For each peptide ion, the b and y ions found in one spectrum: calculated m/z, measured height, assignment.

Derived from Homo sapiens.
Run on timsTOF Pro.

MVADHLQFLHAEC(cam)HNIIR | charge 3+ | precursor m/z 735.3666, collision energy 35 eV
231.116 (68.0%)(b2) 288.203 (31.0%)(y2) 406.713 (32.0%)(y6^2) 506.753 (69.0%)(y8^2)
515.330 (36.0%)(y4) 554.239 (61.0%)(b5) 575.283 (11.0%)(y9^2) 596.800 (87.0%)(b10^2)
631.825 (25.0%)(y10^2) 632.319 (80.0%)(b11^2) 652.389 (40.0%)(y5) 667.323 (44.0%)(b6)
696.840 (60.0%)(b12^2) 705.359 (22.0%)(y11^2) 769.388 (91.0%)(y12^2) 795.382 (79.0%)(b7)
812.420 (49.0%)(y6) 825.930 (100.0%)(y13^2) 894.460 (34.0%)(y14^2) 941.462 (84.0%)(y7)
942.450 (73.0%)(b8) 951.973 (24.0%)(y15^2) 958.948 (42.0%)(b16^2) 987.492 (80.0%)(y16^2)
1012.499 (80.0%)(y8) 1015.490 (58.0%)(b17^2) 1037.026 (76.0%)(y17^2) 1055.534 (35.0%)(b9)
1149.558 (32.0%)(y9)

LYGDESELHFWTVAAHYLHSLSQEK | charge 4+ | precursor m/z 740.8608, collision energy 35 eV
276.155 (23.5%)(y2) 277.155 (82.7%)(b2) 334.176 (22.4%)(b3) 414.714 (29.6%)(y7^2)
471.256 (52.1%)(y8^2) 491.246 (11.2%)(y4) 552.788 (28.6%)(y9^2) 604.330 (37.7%)(y5)
621.317 (56.1%)(y10^2) 656.836 (51.0%)(y11^2) 665.278 (45.9%)(b6) 689.309 (46.9%)(b11^2)
691.362 (100.0%)(y6) 692.354 (45.9%)(y12^2) 739.833 (34.7%)(b12^2) 741.889 (46.9%)(y13^2)
792.412 (38.8%)(y14^2) 794.320 (20.4%)(b7) 824.886 (46.9%)(b14^2) 828.421 (67.3%)(y7)
885.452 (79.6%)(y15^2) 928.934 (45.9%)(b16^2) 941.505 (36.7%)(y8) 958.986 (71.4%)(y16^2)
1010.465 (44.9%)(b17^2) 1027.516 (44.9%)(y17^2) 1084.058 (50.0%)(y18^2) 1104.568 (24.5%)(y9)
1148.579 (63.3%)(y19^2) 1179.053 (10.2%)(b20^2)

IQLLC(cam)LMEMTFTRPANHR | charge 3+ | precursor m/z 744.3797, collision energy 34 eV
242.150 (8.1%)(b2) 355.234 (78.4%)(b3) 468.318 (66.2%)(b4) 550.291 (32.4%)(y9^2)
594.311 (17.6%)(y5) 615.812 (37.2%)(y10^2) 628.349 (32.4%)(b5) 680.333 (35.8%)(y11^2)
741.433 (34.4%)(b6) 745.853 (45.9%)(y12^2) 802.395 (32.4%)(y13^2) 867.941 (49.3%)(b14^2)
882.411 (91.2%)(y14^2) 938.953 (70.3%)(y15^2) 960.481 (31.1%)(b16^2) 995.495 (100.0%)(y16^2)
998.528 (16.2%)(y8) 1059.524 (18.9%)(y17^2)

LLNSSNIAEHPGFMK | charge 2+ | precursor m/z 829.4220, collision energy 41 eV
278.153 (49.0%)(y2) 341.218 (41.3%)(b3) 425.222 (25.2%)(y3) 428.250 (35.7%)(b4)
515.282 (46.1%)(b5) 579.296 (100.0%)(y5) 629.325 (17.5%)(b6) 716.355 (37.8%)(y6)
742.409 (16.1%)(b7) 845.397 (25.9%)(y7) 916.435 (42.0%)(y8) 1029.519 (46.9%)(y9)
1079.548 (8.4%)(b10) 1143.562 (26.6%)(y10) 1176.601 (25.9%)(b11) 1230.594 (21.7%)(y11)
1431.669 (7.7%)(y13) 1511.731 (7.7%)(b14)

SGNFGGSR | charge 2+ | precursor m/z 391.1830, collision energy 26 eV
319.172 (100.0%)(y3) 376.194 (34.3%)(y4) 523.262 (81.4%)(y5) 637.305 (85.7%)(y6)
694.327 (68.6%)(y7)

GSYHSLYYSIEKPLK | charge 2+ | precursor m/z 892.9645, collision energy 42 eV
260.197 (38.6%)(y2) 357.250 (80.3%)(y3) 445.183 (44.7%)(b4) 485.345 (9.1%)(y4)
532.215 (100.0%)(b5) 614.387 (86.4%)(y5) 645.299 (17.4%)(b6) 727.471 (9.1%)(y6)
808.362 (53.8%)(b7) 814.503 (15.9%)(y7) 971.426 (8.3%)(b8) 977.567 (29.5%)(y8)
1058.458 (17.4%)(b9) 1140.630 (30.3%)(y9) 1171.542 (8.3%)(b10) 1253.714 (24.2%)(y10)
1300.584 (17.4%)(b11) 1340.746 (8.3%)(y11)

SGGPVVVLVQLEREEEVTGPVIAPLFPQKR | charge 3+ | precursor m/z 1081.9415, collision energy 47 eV
398.203 (46.1%)(b5) 478.787 (59.6%)(y8^2) 497.272 (93.3%)(b6) 528.325 (51.7%)(y4)
535.329 (54.0%)(y9^2) 596.340 (11.2%)(b7) 633.390 (82.0%)(y11^2) 661.901 (87.6%)(y12^2)
667.893 (44.9%)(b13^2) 675.394 (29.2%)(y5) 709.424 (73.0%)(b8) 712.425 (29.2%)(y13^2)
796.936 (60.7%)(b15^2) 808.493 (12.4%)(b9) 861.457 (44.9%)(b16^2) 885.531 (37.1%)(y7)
936.551 (44.9%)(b10) 956.568 (41.6%)(y8) 990.026 (66.3%)(b19^2) 1049.635 (100.0%)(b11)
1069.652 (28.1%)(y9) 1144.628 (30.3%)(b22^2) 1180.147 (12.4%)(b23^2) 1218.666 (36.0%)(y21^2)
1265.773 (13.5%)(y11) 1322.794 (13.5%)(y12) 1374.276 (92.1%)(y24^2) 1423.811 (12.4%)(y25^2)
1423.842 (14.6%)(y13)

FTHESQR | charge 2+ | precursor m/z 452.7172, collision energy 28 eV
303.178 (14.6%)(y2) 386.182 (13.2%)(b3) 390.210 (49.4%)(y3) 515.225 (32.2%)(b4)
519.252 (100.0%)(y4) 602.257 (6.4%)(b5) 656.311 (52.3%)(y5) 730.315 (13.7%)(b6)
757.359 (17.8%)(y6)

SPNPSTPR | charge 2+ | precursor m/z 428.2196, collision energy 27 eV
272.172 (48.3%)(y2) 299.135 (6.3%)(b3) 373.219 (47.7%)(y3) 460.251 (46.0%)(y4)
557.304 (100.0%)(y5) 671.347 (26.4%)(y6) 768.400 (32.8%)(y7)